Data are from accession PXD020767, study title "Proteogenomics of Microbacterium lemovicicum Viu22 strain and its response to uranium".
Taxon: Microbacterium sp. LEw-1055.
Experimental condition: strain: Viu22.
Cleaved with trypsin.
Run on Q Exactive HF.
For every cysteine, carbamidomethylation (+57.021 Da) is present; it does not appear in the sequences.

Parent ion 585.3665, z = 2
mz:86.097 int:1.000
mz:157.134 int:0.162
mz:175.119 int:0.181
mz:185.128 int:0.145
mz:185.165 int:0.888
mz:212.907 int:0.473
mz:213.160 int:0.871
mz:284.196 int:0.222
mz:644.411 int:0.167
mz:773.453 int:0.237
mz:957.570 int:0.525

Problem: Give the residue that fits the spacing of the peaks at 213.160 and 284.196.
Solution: The residue matching the gap of 71.036 is alanine (A), residue mass 71.037.

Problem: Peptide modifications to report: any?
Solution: No, none to report.

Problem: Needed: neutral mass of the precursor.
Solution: 1168.718 Da; that is (m/z − 1.00728) times 2.

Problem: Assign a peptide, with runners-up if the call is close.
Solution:
* VLAIELITAAR (99%)

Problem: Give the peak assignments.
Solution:
| m/z | ion |
|---|---|
| 86.097 | immonium L/I |
| 157.134 | int. LA-CO |
| 175.119 | y1 |
| 185.128 | int. LA |
| 185.165 | a2 |
| 213.160 | b2 |
| 284.196 | b3 |
| 644.411 | y6 |
| 773.453 | y7 |
| 957.570 | y9 |

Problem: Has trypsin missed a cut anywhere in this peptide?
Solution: No.

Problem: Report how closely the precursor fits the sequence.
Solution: Error in ppm: +0.4 (calculated m/z 585.3663).

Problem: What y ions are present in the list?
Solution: y1, y6, y7 and y9.